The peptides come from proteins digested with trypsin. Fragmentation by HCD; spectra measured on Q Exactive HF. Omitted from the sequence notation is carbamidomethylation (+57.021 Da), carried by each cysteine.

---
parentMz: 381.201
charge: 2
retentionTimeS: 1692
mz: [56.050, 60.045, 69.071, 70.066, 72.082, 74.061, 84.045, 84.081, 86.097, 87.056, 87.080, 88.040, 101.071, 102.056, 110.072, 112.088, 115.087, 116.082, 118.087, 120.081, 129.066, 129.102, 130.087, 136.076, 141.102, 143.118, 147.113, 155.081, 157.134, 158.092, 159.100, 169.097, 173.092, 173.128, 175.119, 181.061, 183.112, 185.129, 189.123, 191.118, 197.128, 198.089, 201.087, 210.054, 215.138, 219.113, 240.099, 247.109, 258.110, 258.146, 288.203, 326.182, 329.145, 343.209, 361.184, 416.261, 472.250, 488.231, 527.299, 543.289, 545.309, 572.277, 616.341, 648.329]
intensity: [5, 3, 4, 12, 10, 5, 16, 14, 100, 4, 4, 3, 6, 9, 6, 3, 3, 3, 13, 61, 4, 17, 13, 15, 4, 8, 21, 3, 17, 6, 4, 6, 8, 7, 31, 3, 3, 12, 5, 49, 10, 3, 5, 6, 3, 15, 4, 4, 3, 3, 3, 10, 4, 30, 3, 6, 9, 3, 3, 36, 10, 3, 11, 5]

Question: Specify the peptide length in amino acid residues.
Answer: Residues: 7.

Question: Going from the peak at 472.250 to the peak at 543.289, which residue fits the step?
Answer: The difference is 71.039, which corresponds to alanine (A), residue mass 71.037.

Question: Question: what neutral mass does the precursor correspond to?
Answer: Multiplying (m/z − 1.00728) by 2 gives a neutral mass of 760.387 Da.

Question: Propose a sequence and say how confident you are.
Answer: AFAEPAR, 95%

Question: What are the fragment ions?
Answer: 175.12 is y1+; 343.21 is y3+; 472.25 is y4+; 543.29 is y5+; 219.11 is b2+; 158.09 is y1-NH3+; 326.18 is y3-NH3+; 191.12 is a2+; 70.07 is immonium P; 84.05 is immonium E-H2O; 102.06 is immonium E; 112.09 is immonium R-NH3; 120.08 is immonium F

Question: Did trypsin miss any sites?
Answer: No.

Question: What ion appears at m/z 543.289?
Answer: The signal at m/z 543.289 corresponds to y5+, namely the last 5 residues (AEPAR), charge 1+.

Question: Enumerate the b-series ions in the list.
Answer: b2.